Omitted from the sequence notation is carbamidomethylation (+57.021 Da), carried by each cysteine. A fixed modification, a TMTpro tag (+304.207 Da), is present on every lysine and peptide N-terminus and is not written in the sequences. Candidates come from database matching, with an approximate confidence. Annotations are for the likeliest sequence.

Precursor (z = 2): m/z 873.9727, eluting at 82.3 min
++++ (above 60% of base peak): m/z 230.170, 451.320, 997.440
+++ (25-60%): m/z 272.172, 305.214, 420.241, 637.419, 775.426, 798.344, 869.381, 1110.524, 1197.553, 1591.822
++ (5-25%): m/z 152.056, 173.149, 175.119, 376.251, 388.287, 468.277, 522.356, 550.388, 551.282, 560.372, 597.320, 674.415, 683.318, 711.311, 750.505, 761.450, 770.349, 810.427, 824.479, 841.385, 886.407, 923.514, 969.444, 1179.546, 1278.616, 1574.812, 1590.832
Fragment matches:
305.214	tag ion
420.241	b1
451.320	y1
550.388	y2
551.282	b2
637.419	y3
683.318	a3
711.311	b3
750.505	y4
770.349	a4
798.344	b4
841.385	a5
869.381	b5
969.444	a6
997.440	b6
1110.524	b7
1179.546	b8-H2O
1197.553	b8
1278.616	b9-H2O
Best hit: DMCSAQLSVK, 99%
Mods: only the fixed ones
Molecular formula: C61[13C]14H129N15[15N]4O23S2
Monoisotopic mass: 1745.9301 Da
Mass error: +0.4 ppm
Intensity explained: 56%
Cleavages seen: 9 of 9
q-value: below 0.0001
Organism: Homo sapiens
Precursor neutral mass: 1745.931 Da
Residues whose order the peaks leave open: none

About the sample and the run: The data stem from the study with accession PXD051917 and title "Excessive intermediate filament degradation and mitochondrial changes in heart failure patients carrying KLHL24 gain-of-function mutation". The specimen is from Homo sapiens. Proteolysis was carried out with trypsin. Instrument: Orbitrap Exploris 480, HCD.